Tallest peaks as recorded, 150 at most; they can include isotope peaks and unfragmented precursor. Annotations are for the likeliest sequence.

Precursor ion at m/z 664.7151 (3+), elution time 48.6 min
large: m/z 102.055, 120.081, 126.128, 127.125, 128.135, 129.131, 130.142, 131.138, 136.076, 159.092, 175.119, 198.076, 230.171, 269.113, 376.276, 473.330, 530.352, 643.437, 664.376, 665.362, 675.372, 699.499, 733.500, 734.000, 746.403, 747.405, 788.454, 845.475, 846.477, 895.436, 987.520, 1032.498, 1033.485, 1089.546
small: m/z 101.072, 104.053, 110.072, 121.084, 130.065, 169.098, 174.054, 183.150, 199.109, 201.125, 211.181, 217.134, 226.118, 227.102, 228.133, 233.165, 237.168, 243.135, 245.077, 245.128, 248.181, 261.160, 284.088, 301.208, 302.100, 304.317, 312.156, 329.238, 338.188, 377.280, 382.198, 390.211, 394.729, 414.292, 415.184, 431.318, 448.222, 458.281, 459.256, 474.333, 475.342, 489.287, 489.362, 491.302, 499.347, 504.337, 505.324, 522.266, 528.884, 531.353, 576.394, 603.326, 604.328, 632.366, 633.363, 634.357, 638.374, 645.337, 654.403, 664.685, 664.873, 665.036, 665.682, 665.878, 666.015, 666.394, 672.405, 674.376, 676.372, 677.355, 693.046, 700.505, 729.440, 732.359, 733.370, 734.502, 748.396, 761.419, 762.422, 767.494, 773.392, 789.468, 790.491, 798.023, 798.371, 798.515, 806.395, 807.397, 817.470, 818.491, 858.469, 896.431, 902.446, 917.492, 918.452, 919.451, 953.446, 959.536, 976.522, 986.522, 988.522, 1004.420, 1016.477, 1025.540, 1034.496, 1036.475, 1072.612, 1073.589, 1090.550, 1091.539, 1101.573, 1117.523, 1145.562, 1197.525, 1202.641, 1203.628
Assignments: y1+ = 376.28, y2+ = 473.33, y2++ = 237.17, y3+ = 530.35, y4+ = 643.44, b1+ = 329.24, b5+ = 675.37, b6+ = 788.45, b7+ = 917.49, b9+ = 1089.55, b10+ = 1202.64, int. EGD-H2O = 284.09, int. EGD = 302.10, int. LEGD = 415.18, imm E = 102.06, imm M = 104.05, imm F = 120.08, whole tag = 230.17, reporter = 126.13, reporter = 127.13, reporter = 128.14, reporter = 129.13, reporter = 130.14, reporter = 131.14, imm F M+1 = 121.08, y1+ M+1 = 377.28, y2+ M+1 = 474.33, y3+ M+1 = 531.35, b5+ M+1 = 676.37, b9+ M+1 = 1090.55
What it could be:
  [TMT6plex]-VM[Oxidation]AGALEGDLFIGPK[TMT6plex] - 60%
  [TMT6plex]-VM[Oxidation]AGALEGDIFIGPK[TMT6plex] - 40%
The I/L forms fit the peaks equally well.
Observed mass: 1991.123 Da

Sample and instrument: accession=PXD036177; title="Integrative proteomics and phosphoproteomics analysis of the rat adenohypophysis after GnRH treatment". Taxon: Rattus norvegicus. Sample details: material: adenohypophysis; multiplexed conditions: negative control and GnRH (gonadorelin) treated. Proteins were digested with trypsin. Measured on Q Exactive HF (HCD).